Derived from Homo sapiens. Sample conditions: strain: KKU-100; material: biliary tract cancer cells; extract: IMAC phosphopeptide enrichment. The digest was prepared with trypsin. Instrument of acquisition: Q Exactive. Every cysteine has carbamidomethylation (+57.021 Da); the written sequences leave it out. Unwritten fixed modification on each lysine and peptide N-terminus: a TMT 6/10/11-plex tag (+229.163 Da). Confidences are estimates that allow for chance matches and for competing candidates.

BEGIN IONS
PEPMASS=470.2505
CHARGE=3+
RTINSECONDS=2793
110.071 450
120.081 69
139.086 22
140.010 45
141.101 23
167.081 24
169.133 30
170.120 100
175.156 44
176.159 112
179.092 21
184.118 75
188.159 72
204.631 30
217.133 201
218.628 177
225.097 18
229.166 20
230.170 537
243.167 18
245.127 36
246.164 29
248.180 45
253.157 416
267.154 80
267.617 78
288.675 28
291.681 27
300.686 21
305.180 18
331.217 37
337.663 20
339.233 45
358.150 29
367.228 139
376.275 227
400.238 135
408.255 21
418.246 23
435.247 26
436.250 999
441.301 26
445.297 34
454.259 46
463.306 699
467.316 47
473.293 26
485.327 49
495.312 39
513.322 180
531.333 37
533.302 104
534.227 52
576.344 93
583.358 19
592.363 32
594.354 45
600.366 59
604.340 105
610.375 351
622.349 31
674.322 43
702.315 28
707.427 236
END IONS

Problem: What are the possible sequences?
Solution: HS[Phospho]PAPFSK
Confidence: 0.99

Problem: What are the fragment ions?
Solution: 376.275 y1; 463.306 y2; 610.375 y3; 707.427 y4; 367.228 b1; 184.118 b1++; 534.227 b2; 267.617 b2++; 702.315 b4; 445.297 y2-H2O; 592.363 y3-H2O; 436.250 b2-H3PO4; 218.628 b2-H3PO4++; 533.302 b3-H3PO4; 267.154 b3-H3PO4++; 604.340 b4-H3PO4; 339.233 a1; 674.322 a4; 217.133 internal-PF-CO; 245.127 internal-PF; 110.071 imm(H); 120.081 imm(F); 230.170 whole tag

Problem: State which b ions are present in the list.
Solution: b1, b2 and b4.

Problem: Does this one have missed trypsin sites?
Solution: Missed sites: 0.

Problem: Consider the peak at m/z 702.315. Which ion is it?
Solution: m/z 702.315 = b4; the first 4 residues (HSPA), charge 1+.